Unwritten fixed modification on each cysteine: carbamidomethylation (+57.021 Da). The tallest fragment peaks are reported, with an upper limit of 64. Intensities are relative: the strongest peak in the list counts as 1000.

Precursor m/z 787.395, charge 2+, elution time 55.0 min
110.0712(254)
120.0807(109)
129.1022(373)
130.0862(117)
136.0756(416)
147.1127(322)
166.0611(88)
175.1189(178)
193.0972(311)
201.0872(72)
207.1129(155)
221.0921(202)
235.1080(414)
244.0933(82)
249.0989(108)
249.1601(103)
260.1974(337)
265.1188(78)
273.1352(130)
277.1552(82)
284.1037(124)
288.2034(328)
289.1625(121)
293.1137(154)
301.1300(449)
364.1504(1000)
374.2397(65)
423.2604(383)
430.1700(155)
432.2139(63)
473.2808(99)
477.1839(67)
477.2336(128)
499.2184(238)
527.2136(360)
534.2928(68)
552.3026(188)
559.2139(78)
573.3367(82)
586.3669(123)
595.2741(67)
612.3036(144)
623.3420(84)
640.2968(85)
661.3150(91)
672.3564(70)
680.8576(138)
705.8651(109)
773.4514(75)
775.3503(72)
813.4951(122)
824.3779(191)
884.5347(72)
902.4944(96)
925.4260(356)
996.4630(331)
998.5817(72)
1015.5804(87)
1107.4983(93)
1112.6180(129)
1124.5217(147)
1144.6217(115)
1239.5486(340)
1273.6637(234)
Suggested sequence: YHEELESLAQNIK (0.99)
Mods: none
Chemical formula: C69H108N18O24
Intensity explained: 30%
Cleavages seen: 10 of 12
Termini: one end was not made by the enzyme
Order not fixed by the main ion series: S7-L8, A9-Q10
Labelled peaks: 147.11 -> y1 | 260.20 -> y2 | 374.24 -> y3 | 573.34 -> y5 | 773.45 -> y7 | 902.49 -> y8 | 1015.58 -> y9 | 1144.62 -> y10 | 1273.66 -> y11 | 705.87 -> y12²⁺ | 301.13 -> b2 | 430.17 -> b3 | 559.21 -> b4 | 129.10 -> y1-H2O | 130.09 -> y1-NH3 | 273.14 -> a2 | 110.07 -> Imm-H | 136.08 -> Imm-Y

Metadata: Cleaved with trypsin. Mass spectrometer Orbitrap Exploris 480, fragmentation HCD.